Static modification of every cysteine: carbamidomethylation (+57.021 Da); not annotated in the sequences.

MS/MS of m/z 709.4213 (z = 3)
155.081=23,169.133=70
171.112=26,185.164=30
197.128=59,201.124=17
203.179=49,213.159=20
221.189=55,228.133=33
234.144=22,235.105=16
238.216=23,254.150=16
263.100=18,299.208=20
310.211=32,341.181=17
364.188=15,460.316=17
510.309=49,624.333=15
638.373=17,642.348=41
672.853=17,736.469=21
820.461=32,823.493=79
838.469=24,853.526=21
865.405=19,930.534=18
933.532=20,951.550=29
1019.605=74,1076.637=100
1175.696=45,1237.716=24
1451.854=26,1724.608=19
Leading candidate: GLGVDTVPVLVGPVSYLLLSK - 99%
PTMs: none; Calculated monoisotopic mass: 2125.2398 Da; Precursor mass error: +1.0 ppm; Share of listed intensity explained: 73%; Bonds covered: 11 of 20; Stretches of unproven order: G1-L2, V4-V7, P8-V9, P13-V14, Y16-L17, S20-K21
Matched peaks: 155.081 [internal GP]; 169.133 [internal VP-CO]; 171.112 [b2]; 185.164 [internal VL-CO]; 197.128 [internal VP]; 201.124 [internal TV]; 213.159 [internal VL]; 228.133 [b3]; 234.144 [y2]; 254.150 [internal VGP]; 310.211 [internal PVL]; 341.181 [internal GPVS]; 364.188 [internal SYL]; 460.316 [y4]; 510.309 [y9²⁺]; 624.333 [b7-H2O]; 642.348 [b7]; 736.469 [y6]; 820.461 [b9-H2O]; 823.493 [y7]; 838.469 [b9]; 933.532 [b10-H2O]; 951.550 [b10]; 1019.605 [y9]; 1076.637 [y10]; 1175.696 [y11]

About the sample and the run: Sample: Nicotiana benthamiana. Recorded for this sample: material: leaf; treatment: biotin labelling; time: 30 min; extract: streptavidin enrichment of biotinylated proteins. The protease used was trypsin. The peptide ions were fragmented by HCD; the mass spectrometer was Q Exactive.